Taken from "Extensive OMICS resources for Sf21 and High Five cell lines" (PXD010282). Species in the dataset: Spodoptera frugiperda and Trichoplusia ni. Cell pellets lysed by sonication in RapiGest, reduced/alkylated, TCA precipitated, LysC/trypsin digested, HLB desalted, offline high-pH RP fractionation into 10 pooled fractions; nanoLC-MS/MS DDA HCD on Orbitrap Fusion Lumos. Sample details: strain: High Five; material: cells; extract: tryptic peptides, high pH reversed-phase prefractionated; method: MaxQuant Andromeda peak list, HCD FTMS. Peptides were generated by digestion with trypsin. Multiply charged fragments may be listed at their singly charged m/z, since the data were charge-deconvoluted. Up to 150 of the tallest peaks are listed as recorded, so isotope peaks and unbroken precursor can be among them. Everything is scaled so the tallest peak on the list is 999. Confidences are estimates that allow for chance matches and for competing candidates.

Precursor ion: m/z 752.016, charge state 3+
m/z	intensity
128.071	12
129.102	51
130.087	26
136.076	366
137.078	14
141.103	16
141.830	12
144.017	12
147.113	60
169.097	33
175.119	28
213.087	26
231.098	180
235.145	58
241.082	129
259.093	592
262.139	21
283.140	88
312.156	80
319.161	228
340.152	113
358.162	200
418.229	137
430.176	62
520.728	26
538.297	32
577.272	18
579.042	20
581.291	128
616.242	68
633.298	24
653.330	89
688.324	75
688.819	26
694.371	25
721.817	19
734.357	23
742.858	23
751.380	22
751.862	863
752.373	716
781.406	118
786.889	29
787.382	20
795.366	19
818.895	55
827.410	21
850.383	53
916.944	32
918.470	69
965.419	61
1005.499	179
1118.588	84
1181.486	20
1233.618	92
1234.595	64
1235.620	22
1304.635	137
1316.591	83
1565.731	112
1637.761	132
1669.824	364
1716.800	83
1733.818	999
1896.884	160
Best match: EEVYPANM(ox)ADLSHSLYVGDK - 0.99
Formula: C98H148N24O35S; Theoretical neutral mass: 2253.0260 Da; Matched intensity: 65%; Cleavages seen: 17 of 19; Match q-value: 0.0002
What each peak is: 1733.82 y16; 259.09 b2; 136.08 Imm-Y; 1669.82 y16-CH4SO; 319.16 y3; 358.16 b3; 231.10 a2; 1005.50 y9; 1896.88 y17; 418.23 y4; 1304.64 y12; 241.08 b2-H2O; 581.29 y5; 781.41 y7; 340.15 b3-H2O; 1565.73 y14; 1233.62 y11; 283.14 internal PAN; 1118.59 y10; 1716.80 y16-NH3; 918.47 y8; 616.24 internal PANM(ox)AD; 430.18 internal PANM(ox); 147.11 y1; 818.90 y15++; 129.10 y1-H2O; 169.10 internal PA; 786.89 y15-CH4SO++; 130.09 y1-NH3; 694.37 y6; 262.14 y2; 141.10 internal PA-CO; 137.08 Imm-Y 13C